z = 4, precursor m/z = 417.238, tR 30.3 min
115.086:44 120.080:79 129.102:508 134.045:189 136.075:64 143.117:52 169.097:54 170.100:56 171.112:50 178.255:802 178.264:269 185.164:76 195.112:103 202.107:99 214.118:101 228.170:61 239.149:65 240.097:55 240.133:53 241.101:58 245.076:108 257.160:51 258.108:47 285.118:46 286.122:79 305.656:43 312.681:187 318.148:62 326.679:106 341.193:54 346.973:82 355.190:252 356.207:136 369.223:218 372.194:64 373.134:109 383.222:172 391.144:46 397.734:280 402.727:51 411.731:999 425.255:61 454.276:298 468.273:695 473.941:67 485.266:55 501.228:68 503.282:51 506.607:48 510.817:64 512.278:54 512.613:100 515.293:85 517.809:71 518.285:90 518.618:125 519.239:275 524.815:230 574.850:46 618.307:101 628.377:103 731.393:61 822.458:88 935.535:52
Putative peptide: IVRTGTHGLLVKQED (0.99)
Monoisotopic mass: 1664.9210 Da | Explained intensity: 45% | Neutral mass: 1664.923 Da | Stretches of unproven order: R3-T6, Q13-E14
Annotated peaks:
115.086 44 unassigned
120.080 79 unassigned
129.102 508 unassigned
134.045 189 y1
136.075 64 unassigned
143.117 52 GL-CO internal
169.097 54 unassigned
170.100 56 unassigned
171.112 50 GL internal
178.255 802 unassigned
178.264 269 unassigned
185.164 76 a2
195.112 103 unassigned
202.107 99 unassigned
214.118 101 unassigned
228.170 61 VK internal
239.149 65 unassigned
240.097 55 QE-H2O internal
240.133 53 unassigned
241.101 58 unassigned
245.076 108 y2-H2O
257.160 51 KQ internal
258.108 47 QE internal
285.118 46 unassigned
286.122 79 unassigned
305.656 43 unassigned
312.681 187 unassigned
318.148 62 unassigned
326.679 106 unassigned
341.193 54 unassigned
346.973 82 unassigned
355.190 252 unassigned
356.207 136 unassigned
369.223 218 unassigned
372.194 64 unassigned
373.134 109 y3-H2O
383.222 172 b7^2
391.144 46 y3
397.734 280 unassigned
402.727 51 b8-H2O^2
411.731 999 b8^2
425.255 61 unassigned
454.276 298 unassigned
468.273 695 b9^2
473.941 67 unassigned
485.266 55 y13^3
501.228 68 y4-H2O
503.282 51 unassigned
506.607 48 unassigned
510.817 64 unassigned
512.278 54 unassigned
512.613 100 unassigned
515.293 85 unassigned
517.809 71 unassigned
518.285 90 y14^3
518.618 125 y14^3 isotope
519.239 275 y4
524.815 230 b10^2
574.850 46 unassigned
618.307 101 y5
628.377 103 b6
731.393 61 y6
822.458 88 b8
935.535 52 b9

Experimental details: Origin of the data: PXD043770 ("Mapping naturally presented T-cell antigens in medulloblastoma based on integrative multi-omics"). The sample under study is from Homo sapiens. The sample: material: brain tumor tissue; clinical group: medulloblastoma; extract: HLA class II immunoprecipitation (Tü39 and L243). Take into account that no protease digestion was applied to these peptides. Fragmentation was carried out by HCD, with Orbitrap Fusion Lumos as the instrument.